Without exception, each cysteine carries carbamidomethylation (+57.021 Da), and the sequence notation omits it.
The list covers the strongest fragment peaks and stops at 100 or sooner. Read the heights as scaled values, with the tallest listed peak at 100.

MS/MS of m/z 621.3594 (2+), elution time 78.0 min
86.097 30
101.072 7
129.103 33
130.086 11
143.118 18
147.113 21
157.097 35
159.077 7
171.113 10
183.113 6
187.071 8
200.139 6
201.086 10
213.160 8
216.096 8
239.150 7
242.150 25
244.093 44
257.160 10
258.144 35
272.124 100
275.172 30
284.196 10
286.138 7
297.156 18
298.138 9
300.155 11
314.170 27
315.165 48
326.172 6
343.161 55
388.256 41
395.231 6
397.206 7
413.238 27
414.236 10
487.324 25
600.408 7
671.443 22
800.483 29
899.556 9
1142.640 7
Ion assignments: 86.097 [L/I immonium]; 101.072 [Q immonium]; 129.103 [a2]; 130.086 [y1-NH3]; 143.118 [AV-CO internal]; 147.113 [y1]; 157.097 [b2]; 159.077 [DA-CO internal]; 171.113 [AV internal]; 187.071 [DA internal]; 201.086 [EA internal]; 213.160 [LV internal]; 242.150 [LQ internal]; 244.093 [GDA internal]; 257.160 [y2-H2O]; 258.144 [y2-NH3]; 272.124 [b3]; 275.172 [y2]; 284.196 [ALV internal]; 286.138 [DAV internal]; 300.155 [AVE internal]; 314.170 [EAL internal]; 315.165 [a4]; 343.161 [b4]; 388.256 [y3]; 413.238 [VEAL internal]; 487.324 [y4]; 600.408 [y5]; 671.443 [y6]; 800.483 [y7]; 899.556 [y8]; 1142.640 [y11]
Best hit: VGDAVEALVLQK
Chance of being right: 0.99
Molecular formula: C55H96N14O18 | Matched intensity: 90% | Bonds covered: 11 of 11 | Neutral mass: 1240.704 Da | Order not fixed by the main ion series: none

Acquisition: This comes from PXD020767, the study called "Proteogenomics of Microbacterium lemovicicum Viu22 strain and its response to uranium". Sample organism: Microbacterium sp. LEw-1055. The sample: strain: Viu22. The protease here was trypsin. Mass spectrometer: Q Exactive HF.